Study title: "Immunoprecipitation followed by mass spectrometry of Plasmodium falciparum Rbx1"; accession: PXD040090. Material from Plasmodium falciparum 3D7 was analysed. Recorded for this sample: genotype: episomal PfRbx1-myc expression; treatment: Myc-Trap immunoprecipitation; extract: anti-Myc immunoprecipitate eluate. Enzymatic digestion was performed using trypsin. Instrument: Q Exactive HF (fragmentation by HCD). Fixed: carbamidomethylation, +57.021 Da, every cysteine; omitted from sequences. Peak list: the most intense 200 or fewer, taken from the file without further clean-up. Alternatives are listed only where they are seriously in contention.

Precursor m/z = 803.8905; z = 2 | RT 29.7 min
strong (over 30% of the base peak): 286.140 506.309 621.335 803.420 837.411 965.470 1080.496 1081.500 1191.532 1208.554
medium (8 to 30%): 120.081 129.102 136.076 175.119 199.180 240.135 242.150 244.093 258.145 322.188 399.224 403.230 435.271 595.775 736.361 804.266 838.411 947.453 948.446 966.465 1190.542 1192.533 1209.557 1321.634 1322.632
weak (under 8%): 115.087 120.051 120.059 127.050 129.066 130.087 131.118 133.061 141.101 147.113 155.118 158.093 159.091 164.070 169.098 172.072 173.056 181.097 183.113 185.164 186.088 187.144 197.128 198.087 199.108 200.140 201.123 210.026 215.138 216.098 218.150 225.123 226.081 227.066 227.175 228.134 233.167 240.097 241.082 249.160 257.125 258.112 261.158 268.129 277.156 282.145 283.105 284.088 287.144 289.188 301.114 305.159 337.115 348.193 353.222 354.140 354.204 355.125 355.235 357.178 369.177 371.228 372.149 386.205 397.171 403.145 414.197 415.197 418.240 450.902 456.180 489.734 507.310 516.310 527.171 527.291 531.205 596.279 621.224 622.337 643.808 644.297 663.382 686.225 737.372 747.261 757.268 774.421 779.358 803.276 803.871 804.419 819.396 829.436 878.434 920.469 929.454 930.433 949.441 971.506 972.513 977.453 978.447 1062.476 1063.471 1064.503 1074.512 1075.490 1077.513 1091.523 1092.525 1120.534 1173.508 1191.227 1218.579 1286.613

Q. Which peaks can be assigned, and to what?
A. y1 at 175.119, y2 at 322.188, y3 at 435.271, y4 at 506.309, y5 at 621.335, y6 at 736.361, y7 at 837.411, y8 at 965.470, y9 at 1080.496, y10 at 1208.554, y11 at 1321.634, b2 at 173.056, b3 at 286.140, b4 at 399.224, y1-NH3 at 158.093, y2-NH3 at 305.159, y7-H2O at 819.396, y8-H2O at 947.453, y8-NH3 at 948.446, y9-NH3 at 1063.471, y10-H2O at 1190.542, y10-NH3 at 1191.532, y10-H2O²⁺ at 595.775, b3-H2O at 268.129, a3 at 258.145, a4 at 371.228, int(II-CO) at 199.180, int(QD-CO) at 216.098, int(II) at 227.175, int(IF-CO) at 233.167, int(IQ) at 242.150, int(QD) at 244.093, int(IF) at 261.158, int(IIQ) at 355.235, int(IQD) at 357.178, int(QDQ) at 372.149, int(TDDA) at 403.145, immonium F at 120.081, b3 isotope at 287.144, y4 isotope at 507.310, y10-H2O²⁺ isotope at 596.279, y5 isotope at 622.337, y7 isotope at 838.411, y8-NH3 isotope at 949.441, y8 isotope at 966.465, y9 isotope at 1081.500, y10-NH3 isotope at 1192.533, y10 isotope at 1209.557, y11 isotope at 1322.632

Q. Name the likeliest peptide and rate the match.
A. GDIIQDQTDDAIFR
Match confidence: very high

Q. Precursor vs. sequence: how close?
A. Since the calculated m/z is 803.8890, the error works out to +1.9 ppm.

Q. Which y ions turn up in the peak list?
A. y1, y2, y3, y4, y5, y6, y7, y8, y9, y10 and y11.